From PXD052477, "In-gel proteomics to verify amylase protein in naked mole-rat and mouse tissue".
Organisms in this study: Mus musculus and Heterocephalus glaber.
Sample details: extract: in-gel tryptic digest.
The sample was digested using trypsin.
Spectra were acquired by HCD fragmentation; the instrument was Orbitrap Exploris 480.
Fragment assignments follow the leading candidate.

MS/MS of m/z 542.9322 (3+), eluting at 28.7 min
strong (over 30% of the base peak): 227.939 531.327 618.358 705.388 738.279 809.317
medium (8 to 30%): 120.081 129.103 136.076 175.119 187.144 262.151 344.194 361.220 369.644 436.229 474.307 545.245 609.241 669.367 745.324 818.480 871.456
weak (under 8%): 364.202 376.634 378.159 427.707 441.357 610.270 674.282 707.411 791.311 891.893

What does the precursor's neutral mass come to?
It comes to 1625.775 Da, via (m/z − 1.00728) × 3.

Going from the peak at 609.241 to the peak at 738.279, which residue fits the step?
The distance between the peaks is 129.038, which fits the residue mass of glutamate (E), 129.043.

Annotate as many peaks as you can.
175.119 is y1 +R, 262.151 is y2 +S, 361.220 is y3 +V, 474.307 is y4 +L, 531.327 is y5 +G, 618.358 is y6 +S, 705.388 is y7 +S, 818.480 is y8 +L, 609.241 is b5, 738.279 is b6 +E, 369.644 is b6²⁺, 809.317 is b7 +A, 344.194 is y3-NH3, 674.282 is b6-CH4SO, 745.324 is b7-CH4SO, 791.311 is b7-H2O

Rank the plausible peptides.
KM[+15.9949]M[+15.9949]ADEALSSGLVSR (confidence 99%)

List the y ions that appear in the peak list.
y1, y2, y3, y4, y5, y6, y7 and y8.

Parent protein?
Delta(3,5)-Delta(2,4)-dienoyl-CoA isomerase, mitochondrial (GW7_16707, G5AMA5, Heterocephalus glaber), residues 227 to 241 (not unique: other genes encoding it, 1).

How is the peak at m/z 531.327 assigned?
The peak at m/z 531.327 comes from y5, that is, the last 5 residues (GLVSR), charge 1+.